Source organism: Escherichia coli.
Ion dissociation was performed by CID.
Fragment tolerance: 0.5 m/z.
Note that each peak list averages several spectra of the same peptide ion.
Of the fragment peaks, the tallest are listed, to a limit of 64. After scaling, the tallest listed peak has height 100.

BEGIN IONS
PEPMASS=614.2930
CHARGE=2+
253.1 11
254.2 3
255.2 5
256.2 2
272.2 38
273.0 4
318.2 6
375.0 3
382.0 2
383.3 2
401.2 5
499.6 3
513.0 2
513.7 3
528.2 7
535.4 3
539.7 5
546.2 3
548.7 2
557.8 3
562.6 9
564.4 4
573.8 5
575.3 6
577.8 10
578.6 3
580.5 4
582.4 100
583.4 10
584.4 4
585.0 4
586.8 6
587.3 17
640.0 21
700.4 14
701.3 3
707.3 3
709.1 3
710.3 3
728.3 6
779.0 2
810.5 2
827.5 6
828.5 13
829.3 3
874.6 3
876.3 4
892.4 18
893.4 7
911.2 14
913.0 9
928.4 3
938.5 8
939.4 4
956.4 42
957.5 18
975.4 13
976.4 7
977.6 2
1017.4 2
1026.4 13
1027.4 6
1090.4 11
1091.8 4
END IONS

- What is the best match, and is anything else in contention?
  1. HDM[Oxidation]QVTVEPR	almost certain, 99%

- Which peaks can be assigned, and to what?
  253.1: b2
255.2: y2-NH3
272.2: y2
383.3: y3-H2O
401.2: y3
528.2: b4
700.4: y6
701.3: y6 13C
710.3: b6-H2O
728.3: b6
827.5: b7
828.5: y7
928.4: a8
938.5: b8-H2O
956.4: b8
975.4: y8
976.4: y8 13C
1090.4: y9

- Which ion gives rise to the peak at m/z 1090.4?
  m/z 1090.4 corresponds to y9, i.e. the last 9 residues (DMQVTVEPR), charge 1+.